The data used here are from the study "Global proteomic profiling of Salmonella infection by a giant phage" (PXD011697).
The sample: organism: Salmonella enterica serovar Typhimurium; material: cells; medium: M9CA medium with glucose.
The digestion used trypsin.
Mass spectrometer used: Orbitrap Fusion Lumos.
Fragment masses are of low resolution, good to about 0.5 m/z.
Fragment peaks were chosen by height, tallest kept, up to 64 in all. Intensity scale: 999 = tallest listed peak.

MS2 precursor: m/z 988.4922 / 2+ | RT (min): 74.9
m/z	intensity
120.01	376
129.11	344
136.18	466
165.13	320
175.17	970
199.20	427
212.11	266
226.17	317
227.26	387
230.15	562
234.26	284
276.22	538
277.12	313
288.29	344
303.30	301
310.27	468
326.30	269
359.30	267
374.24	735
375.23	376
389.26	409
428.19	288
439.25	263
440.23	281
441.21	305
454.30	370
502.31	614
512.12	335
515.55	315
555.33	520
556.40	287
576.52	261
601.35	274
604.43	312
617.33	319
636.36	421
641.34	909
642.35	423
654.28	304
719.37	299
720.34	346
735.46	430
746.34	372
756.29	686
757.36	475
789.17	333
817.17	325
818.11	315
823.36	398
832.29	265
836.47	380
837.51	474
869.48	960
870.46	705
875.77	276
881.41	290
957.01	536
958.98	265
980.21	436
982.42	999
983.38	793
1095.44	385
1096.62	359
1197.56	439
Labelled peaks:
175.17  y1
441.21  y3
641.34  y5
756.29  y6
869.48  y7
982.42  y8
875.77  y14^2
227.26  b2
374.24  b3
502.31  b4
881.41  b7
199.20  a2
136.18  immonium Y
642.35  y5 iso1
983.38  y8 iso1
Best match: LLM[Oxidation]QYDTIIIDEAHER - tentative; alternatively LLM[Oxidation]QYDTLIIDEAHER - tentative
These differ only by I and L, which have the same mass.
Measured neutral mass: 1974.970 Da